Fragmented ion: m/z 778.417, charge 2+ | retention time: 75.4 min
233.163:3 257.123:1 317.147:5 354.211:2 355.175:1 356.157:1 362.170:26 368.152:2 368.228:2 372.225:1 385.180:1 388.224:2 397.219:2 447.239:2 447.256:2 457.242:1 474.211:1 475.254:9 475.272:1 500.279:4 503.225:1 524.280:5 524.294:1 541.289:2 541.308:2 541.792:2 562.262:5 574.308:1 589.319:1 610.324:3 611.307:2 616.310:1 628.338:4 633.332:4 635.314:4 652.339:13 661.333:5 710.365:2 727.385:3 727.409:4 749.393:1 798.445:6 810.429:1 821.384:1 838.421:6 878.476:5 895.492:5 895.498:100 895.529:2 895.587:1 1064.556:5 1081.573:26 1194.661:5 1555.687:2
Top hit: DVFLWPAVQQQPK, probability 99%
PTMs: none
Chemical formula: C74H110N18O19
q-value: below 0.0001
Residues whose order the peaks leave open: D1-F3, Q11-K13
Peak assignments: 257.123 (internal-QQ); 354.211 (y3-H2O); 355.175 (internal-WPA); 362.170 (b3); 372.225 (y3); 385.180 (internal-QQQ); 397.219 (internal-LWP); 447.239 (internal-FLW); 447.256 (a4); 457.242 (b4-H2O); 475.254 (b4); 500.279 (y4); 524.280 (internal-PAVQQ); 541.289 (y9++); 541.792 (y9++ 13C); 589.319 (y10-NH3++); 611.307 (y5-NH3); 628.338 (y5); 652.339 (internal-PAVQQQ); 661.333 (b5); 727.409 (y6); 798.445 (y7); 878.476 (y8-NH3); 895.498 (y8); 1064.556 (y9-NH3); 1081.573 (y9); 1194.661 (y10)

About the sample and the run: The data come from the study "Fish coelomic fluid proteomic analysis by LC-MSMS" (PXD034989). For digestion, trypsin was used. Instrument used: timsTOF Pro.